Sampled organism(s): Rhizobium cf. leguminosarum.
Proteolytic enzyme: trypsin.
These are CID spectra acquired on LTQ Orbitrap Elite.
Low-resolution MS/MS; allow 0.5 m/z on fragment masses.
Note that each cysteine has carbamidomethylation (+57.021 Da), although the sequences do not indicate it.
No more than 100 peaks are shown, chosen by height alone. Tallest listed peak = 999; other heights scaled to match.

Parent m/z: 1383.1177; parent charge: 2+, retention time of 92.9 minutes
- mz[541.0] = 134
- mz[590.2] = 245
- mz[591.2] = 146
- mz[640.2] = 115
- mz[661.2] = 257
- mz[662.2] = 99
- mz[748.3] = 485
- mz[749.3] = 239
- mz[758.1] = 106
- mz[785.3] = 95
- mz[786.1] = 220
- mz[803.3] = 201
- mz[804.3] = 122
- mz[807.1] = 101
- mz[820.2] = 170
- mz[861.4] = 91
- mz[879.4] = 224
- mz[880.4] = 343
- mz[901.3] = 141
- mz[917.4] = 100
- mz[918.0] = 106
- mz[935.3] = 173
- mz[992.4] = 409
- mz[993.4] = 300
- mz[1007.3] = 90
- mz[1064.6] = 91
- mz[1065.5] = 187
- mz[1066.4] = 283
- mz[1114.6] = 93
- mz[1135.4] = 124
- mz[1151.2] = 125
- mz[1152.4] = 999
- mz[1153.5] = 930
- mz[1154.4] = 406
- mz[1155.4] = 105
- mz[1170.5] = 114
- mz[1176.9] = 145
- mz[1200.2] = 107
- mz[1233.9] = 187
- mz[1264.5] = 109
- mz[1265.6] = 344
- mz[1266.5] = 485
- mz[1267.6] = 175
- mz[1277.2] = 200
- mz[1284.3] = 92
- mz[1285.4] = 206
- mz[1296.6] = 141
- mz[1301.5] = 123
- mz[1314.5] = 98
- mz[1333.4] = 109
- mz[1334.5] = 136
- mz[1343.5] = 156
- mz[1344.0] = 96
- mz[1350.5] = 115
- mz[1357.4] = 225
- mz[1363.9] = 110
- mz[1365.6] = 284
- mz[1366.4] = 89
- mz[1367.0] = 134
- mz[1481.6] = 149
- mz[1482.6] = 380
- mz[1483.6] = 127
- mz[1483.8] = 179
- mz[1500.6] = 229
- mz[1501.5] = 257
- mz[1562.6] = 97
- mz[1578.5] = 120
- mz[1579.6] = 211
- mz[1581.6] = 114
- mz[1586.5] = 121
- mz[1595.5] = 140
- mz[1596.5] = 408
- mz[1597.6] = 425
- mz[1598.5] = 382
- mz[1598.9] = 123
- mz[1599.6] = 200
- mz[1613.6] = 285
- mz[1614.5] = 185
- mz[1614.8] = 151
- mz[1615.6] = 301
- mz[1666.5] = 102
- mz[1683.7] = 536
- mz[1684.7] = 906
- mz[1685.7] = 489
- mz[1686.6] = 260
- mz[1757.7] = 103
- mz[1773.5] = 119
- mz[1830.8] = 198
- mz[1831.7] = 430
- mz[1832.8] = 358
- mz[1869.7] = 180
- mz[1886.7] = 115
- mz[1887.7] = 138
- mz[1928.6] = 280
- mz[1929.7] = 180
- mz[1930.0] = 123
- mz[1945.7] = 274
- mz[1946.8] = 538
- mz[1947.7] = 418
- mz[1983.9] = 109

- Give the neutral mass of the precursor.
  2764.221 Da, the result of (m/z minus 1.00728) times 2.

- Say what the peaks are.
  590.2 (y6); 661.2 (y7); 748.3 (y8); 879.4 (y9); 992.4 (y10); 1265.6 (y12); 1481.6 (y14); 1596.5 (y15); 1683.7 (y16); 1830.8 (y17); 1945.7 (y18); 820.2 (b7); 935.3 (b8); 1284.3 (b11); 1500.6 (b13); 1613.6 (b14); 1886.7 (b16); 861.4 (y9-H2O); 1579.6 (y15-NH3); 640.2 (b6-NH3); 803.3 (b7-NH3); 917.4 (b8-H2O); 1065.5 (b9-NH3); 1266.5 (b11-H2O); 1482.6 (b13-H2O); 1869.7 (b16-NH3); 1152.4 (y11 or b10-NH3); 662.2 (y7 13C); 749.3 (y8 13C); 804.3 (b7-NH3 13C); 993.4 (y10 13C); 1267.6 (b11-H2O 13C); 1483.6 (b13-H2O 13C); 1501.5 (b13 13C); 1597.6 (y15 13C); 1614.5 (b14 13C); 1887.7 (b16 13C)

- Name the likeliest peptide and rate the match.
  VSNLENYDFSDTDICLMSAGGEISK [confident, 99%]

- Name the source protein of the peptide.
  Aspartate-semialdehyde dehydrogenase (asd, A0ABF7QSZ4, Rhizobium leguminosarum), residues 54 to 78 (shared; other genes: 1).

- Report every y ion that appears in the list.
  y6, y7, y8, y9, y10, y12, y14, y15, y16, y17 and y18.